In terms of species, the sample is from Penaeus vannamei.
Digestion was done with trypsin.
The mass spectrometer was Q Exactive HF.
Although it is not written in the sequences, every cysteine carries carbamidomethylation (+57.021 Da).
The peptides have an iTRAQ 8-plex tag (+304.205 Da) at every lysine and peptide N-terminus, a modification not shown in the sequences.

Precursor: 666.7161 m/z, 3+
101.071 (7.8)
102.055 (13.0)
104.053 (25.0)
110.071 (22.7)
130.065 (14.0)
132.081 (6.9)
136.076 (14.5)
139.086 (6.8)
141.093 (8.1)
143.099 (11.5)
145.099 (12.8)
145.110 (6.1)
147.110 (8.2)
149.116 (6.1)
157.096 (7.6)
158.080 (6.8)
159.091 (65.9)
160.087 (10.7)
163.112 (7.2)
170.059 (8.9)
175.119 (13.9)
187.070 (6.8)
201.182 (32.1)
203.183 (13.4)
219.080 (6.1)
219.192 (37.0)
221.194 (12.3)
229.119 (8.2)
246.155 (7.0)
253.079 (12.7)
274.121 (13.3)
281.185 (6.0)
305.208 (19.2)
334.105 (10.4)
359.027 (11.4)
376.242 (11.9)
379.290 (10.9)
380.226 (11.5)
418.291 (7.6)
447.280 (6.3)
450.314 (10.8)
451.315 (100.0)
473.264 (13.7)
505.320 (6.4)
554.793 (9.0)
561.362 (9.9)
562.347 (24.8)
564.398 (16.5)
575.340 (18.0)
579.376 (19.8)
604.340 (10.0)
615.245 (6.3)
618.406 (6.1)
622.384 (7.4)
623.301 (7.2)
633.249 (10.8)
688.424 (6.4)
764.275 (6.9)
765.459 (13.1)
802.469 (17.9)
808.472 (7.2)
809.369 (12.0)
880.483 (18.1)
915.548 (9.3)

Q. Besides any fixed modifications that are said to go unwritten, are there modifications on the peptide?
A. No modifications to list.

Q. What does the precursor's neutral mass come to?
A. 1997.126 Da. Working: subtract the proton mass 1.00728 from the m/z, then multiply by 3.

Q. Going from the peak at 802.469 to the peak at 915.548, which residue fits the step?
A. The observed gap, 113.079, agrees with the residue mass of leucine or isoleucine (L/I), 113.084.

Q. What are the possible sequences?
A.
- AAQINIFENEIK: 99%

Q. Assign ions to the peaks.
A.
- immonium Q, 101.071
- immonium E, 102.055
- tag ion, 305.208
- b1+, 376.242
- b2+, 447.280
- y1+, 451.315
- y2+, 564.398
- b3+, 575.340
- b4+, 688.424
- b5+, 802.469
- b6+, 915.548